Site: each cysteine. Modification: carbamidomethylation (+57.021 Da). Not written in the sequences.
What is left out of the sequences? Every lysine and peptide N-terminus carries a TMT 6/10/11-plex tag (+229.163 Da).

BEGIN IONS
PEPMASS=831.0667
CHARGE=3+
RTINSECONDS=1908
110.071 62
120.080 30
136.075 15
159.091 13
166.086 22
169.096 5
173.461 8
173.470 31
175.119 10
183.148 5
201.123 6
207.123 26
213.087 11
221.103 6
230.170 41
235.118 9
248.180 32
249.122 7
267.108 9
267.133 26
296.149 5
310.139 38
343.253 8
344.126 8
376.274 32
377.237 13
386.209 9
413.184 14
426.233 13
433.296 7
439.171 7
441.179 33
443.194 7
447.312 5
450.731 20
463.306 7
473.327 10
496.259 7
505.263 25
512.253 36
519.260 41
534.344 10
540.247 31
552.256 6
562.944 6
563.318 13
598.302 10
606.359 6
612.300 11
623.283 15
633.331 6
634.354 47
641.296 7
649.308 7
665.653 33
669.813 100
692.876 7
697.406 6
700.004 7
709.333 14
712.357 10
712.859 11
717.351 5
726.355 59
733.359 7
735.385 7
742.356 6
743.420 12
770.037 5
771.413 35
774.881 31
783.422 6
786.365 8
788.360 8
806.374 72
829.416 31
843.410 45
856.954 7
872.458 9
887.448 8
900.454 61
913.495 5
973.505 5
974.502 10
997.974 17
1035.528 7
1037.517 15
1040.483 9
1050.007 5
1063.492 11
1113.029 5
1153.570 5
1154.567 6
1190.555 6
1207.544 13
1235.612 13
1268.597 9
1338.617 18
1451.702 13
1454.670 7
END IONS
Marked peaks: y(1) at 166.09 | y(2) at 267.13 | y(7) at 806.37 | y(9) at 1040.48 | y(10) at 1153.57 | y(11) at 1268.60 | y(12) at 1454.67 | b(1) at 377.24 | b(2) at 563.32 | b(3) at 634.35 | b(4) at 771.41 | b(4)²⁺ at 386.21 | b(5) at 900.45 | b(5)²⁺ at 450.73 | b(6) at 1037.52 | b(6)²⁺ at 519.26 | b(7)²⁺ at 612.30 | b(8) at 1338.62 | b(8)²⁺ at 669.81 | b(9) at 1451.70 | b(9)²⁺ at 726.36 | b(10)²⁺ at 774.88 | b(11)²⁺ at 843.41 | b(14)²⁺ at 997.97 | b(15)²⁺ at 1063.49 | b(16)²⁺ at 1113.03 | y(2)-H2O at 249.12 | y(7)-H2O at 788.36 | b(9)-H2O²⁺ at 717.35 | a(3) at 606.36 | a(4) at 743.42 | a(5) at 872.46 | int(VT) at 201.12 | int(PH-CO) at 207.12 | int(PD) at 213.09 | int(PH) at 235.12 | int(HE) at 267.11 | int(PPD) at 310.14 | int(PDM) at 344.13 | int(HWD) at 439.17 | int(PPDM) at 441.18 | int(PDMV) at 443.19 | int(WDLP) at 512.25 | int(PPDMV) at 540.25 | int(HWDL) at 552.26 | int(PPDMVT) at 641.30 | immonium H at 110.07 | immonium F at 120.08 | immonium W at 159.09 | cleaved tag at 230.17 | y(10)+i at 1154.57
Call: FWAHEHWDLPHPPDMVTF [almost certain]
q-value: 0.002 | Species: Chaetomium thermophilum | Measured neutral mass: 2490.178 Da | Cleavage: one end was not made by the enzyme | Order not shown by the fragments: P12-D14

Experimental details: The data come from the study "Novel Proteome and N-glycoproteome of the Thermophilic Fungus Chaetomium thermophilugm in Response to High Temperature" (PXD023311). The analysed material came from Thermochaetoides thermophila. Recorded for this sample: strain: CGMCC 3.17990; material: mycelium; medium: CCM medium; time: 3 days growth; temperature: 30, 50 and 55 °C mixed in one TMT set; fraction: 5. Peptides were generated by digestion with trypsin. Fragmentation was carried out by HCD, with Q Exactive Plus as the instrument.